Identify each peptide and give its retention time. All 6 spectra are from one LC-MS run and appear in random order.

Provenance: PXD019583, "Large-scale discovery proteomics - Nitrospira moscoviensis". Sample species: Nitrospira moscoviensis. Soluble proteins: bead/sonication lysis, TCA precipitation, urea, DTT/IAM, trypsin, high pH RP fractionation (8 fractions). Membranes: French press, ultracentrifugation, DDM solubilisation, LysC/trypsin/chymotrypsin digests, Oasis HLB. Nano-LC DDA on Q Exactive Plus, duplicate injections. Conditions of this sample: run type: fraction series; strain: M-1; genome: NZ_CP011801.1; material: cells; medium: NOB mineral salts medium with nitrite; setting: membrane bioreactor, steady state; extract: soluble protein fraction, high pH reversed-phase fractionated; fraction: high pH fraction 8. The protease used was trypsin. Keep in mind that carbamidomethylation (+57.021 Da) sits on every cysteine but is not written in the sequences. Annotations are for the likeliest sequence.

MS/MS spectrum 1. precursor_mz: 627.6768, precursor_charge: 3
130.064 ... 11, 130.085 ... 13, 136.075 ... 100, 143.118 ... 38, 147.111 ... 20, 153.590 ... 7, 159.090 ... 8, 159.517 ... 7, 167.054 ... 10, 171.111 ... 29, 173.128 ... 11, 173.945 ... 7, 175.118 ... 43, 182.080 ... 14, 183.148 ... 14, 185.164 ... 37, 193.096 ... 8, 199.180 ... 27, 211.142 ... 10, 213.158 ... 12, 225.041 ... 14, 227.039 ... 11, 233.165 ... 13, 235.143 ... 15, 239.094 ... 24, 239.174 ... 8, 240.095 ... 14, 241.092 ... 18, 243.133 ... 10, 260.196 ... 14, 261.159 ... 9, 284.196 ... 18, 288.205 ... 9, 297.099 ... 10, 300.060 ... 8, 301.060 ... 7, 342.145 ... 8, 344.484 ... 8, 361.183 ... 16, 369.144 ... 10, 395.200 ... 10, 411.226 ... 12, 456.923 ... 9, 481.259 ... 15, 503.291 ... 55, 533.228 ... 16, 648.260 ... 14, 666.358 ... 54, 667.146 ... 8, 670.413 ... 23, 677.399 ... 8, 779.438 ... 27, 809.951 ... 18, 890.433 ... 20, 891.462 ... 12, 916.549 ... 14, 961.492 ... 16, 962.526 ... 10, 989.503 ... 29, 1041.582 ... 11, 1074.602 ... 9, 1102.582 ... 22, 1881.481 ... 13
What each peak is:
- immonium Y, 136.075
- y(5), 503.291
- y(6), 666.358
- y(1), 175.118
- b(9), 989.503
- y(7), 779.438
- b(10), 1102.582
- b(8), 890.433
- y(15)++, 809.951
- a(2), 235.143
- y(2), 288.205
Possible sequences:
1. VYGDRLEGVLLYGSAIR (prob. 0.99)
RT (min): 80.3

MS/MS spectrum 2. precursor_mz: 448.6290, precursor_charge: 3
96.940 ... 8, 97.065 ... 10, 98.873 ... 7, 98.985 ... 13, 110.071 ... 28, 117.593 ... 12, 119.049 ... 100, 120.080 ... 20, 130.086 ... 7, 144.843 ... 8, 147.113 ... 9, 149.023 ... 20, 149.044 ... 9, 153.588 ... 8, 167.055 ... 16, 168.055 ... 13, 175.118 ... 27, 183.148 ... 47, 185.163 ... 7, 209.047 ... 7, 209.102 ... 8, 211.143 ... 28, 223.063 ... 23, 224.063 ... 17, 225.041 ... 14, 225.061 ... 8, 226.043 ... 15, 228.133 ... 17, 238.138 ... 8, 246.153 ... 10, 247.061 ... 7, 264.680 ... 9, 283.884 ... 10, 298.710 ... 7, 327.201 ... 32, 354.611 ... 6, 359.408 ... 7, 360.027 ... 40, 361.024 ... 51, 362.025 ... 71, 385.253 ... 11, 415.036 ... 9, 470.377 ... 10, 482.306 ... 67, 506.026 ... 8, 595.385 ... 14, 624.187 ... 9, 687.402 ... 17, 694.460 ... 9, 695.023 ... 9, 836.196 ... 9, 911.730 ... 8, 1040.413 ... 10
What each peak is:
- y(4), 482.306
- b(3), 327.201
- y(1), 175.118
- b(2), 228.133
- y(5), 595.385
- y(3), 385.253
- y(6), 694.460
Possible sequences:
1. LNVIPIVIPPLR (prob. 0.99)
RT (min): 90.1

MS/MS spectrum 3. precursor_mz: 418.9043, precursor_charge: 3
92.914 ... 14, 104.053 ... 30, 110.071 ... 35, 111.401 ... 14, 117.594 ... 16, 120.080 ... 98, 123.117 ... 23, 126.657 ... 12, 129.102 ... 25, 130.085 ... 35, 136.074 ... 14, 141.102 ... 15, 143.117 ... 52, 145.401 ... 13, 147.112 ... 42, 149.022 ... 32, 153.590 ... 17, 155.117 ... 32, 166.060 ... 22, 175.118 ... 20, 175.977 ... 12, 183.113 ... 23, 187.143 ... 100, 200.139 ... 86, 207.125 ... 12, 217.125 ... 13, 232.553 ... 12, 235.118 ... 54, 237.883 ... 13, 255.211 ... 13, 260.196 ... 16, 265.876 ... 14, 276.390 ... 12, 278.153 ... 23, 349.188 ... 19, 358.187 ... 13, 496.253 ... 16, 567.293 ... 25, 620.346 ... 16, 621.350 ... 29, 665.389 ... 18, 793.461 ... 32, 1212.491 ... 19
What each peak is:
- immonium F, 120.080
- a(2), 200.139
- y(1), 147.112
- y(1)-NH3, 130.085
- immonium H, 110.071
- y(7), 793.461
- immonium M, 104.053
- y(1)-H2O, 129.102
- y(5), 567.293
- y(2), 278.153
- y(3), 349.188
- y(4), 496.253
Possible sequences:
1. NIPHIIAFAMK (prob. 0.99)
RT (min): 61.4

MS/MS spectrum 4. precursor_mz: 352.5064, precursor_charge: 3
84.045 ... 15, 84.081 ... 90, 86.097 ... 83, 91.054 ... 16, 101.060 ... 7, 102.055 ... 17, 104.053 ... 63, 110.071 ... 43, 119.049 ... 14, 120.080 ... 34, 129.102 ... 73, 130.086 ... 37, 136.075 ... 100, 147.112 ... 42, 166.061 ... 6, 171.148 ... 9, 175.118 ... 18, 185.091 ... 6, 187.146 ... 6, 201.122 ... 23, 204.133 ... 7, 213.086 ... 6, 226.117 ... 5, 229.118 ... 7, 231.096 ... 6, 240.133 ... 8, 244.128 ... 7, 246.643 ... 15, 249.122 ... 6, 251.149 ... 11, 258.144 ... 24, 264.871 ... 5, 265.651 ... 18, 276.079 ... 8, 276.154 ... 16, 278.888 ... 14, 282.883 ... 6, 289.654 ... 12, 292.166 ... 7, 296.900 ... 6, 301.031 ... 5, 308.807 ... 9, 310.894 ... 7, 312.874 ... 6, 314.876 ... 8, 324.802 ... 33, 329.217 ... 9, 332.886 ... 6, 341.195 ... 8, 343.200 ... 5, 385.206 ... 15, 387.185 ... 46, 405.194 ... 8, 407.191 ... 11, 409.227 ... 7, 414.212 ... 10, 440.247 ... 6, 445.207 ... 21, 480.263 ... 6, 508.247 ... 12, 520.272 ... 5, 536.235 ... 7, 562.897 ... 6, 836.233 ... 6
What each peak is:
- immonium Y, 136.075
- immonium K-NH3, 84.081
- immonium L/I, 86.097
- y(1)-H2O, 129.102
- immonium M, 104.053
- y(3)-H2O, 387.185
- y(1), 147.112
- y(1)-NH3, 130.086
- y(2)-H2O, 258.144
- immonium E, 102.055
- y(2), 276.154
- immonium E-H2O, 84.045
- b(3), 407.191
- y(3), 405.194
- y(4), 536.235
- b(2), 292.166
- b(4), 520.272
Possible sequences:
1. YKDLMEEK (prob. 0.99)
RT (min): 19.1

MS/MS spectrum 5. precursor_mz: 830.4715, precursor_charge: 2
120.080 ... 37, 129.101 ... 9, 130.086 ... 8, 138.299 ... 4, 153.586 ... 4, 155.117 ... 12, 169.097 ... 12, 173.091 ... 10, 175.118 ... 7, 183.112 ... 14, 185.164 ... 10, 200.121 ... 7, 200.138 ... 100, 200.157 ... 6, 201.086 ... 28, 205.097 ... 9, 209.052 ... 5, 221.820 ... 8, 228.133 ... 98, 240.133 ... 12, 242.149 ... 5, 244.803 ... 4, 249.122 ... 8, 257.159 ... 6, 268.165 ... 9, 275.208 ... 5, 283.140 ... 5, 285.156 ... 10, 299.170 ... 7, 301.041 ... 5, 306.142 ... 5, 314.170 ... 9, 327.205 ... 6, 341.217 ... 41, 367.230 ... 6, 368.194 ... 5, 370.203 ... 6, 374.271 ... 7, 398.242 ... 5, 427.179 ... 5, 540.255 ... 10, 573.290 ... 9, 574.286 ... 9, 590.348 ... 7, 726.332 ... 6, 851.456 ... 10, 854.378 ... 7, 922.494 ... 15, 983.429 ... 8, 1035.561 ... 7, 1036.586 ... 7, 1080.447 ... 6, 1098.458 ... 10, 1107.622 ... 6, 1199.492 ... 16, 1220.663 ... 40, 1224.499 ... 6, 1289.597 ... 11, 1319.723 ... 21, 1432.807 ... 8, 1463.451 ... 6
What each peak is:
- a(2), 200.138
- b(2), 228.133
- b(3), 341.217
- y(12), 1220.663
- immonium F, 120.080
- y(13), 1319.723
- y(8), 922.494
- int(VGGA), 285.156
- y(7), 851.456
- y(1)-H2O, 129.101
- y(1)-NH3, 130.086
- y(14), 1432.807
- int(FT), 249.122
- int(IAN), 299.170
- y(3), 374.271
- y(5), 590.348
- int(GAI), 242.149
- y(2), 275.208
Possible sequences:
1. NIIVGGAIANFTDVKK (prob. 0.99)
RT (min): 63.0

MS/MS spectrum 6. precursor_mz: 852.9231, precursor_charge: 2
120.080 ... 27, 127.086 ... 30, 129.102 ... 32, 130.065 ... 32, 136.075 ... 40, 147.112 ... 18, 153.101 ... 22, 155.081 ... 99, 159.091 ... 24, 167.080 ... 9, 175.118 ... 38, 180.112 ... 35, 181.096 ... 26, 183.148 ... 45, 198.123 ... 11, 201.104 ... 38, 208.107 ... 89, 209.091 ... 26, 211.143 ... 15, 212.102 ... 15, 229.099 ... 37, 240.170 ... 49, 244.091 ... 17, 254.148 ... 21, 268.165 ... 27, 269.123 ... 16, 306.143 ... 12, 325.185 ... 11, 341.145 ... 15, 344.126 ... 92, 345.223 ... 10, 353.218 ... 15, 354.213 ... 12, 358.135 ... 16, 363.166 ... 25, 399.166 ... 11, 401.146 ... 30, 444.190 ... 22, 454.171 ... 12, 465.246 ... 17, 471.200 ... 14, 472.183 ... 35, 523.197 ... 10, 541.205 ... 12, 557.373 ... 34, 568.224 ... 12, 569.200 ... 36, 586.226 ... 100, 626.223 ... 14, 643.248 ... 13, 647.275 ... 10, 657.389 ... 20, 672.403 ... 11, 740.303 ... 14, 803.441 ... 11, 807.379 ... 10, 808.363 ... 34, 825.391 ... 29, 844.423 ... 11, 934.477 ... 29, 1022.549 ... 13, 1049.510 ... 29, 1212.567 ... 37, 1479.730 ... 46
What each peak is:
- b(2)-H2O, 208.107
- y(13), 1479.730
- immonium Y, 136.075
- y(1), 175.118
- y(10), 1212.567
- y(5), 557.373
- y(8), 934.477
- y(9), 1049.510
- int(PGL), 268.165
- b(2)-NH3, 209.091
- b(4)-NH3, 363.166
- b(3)-NH3, 306.143
- parent-NH3++, 844.423
- y(7), 803.441
- a(2), 198.123
- y(6), 672.403
- y(3), 345.223
Possible sequences:
1. QPPGLYDMMDVLGLR (prob. 0.99)
RT (min): 102.5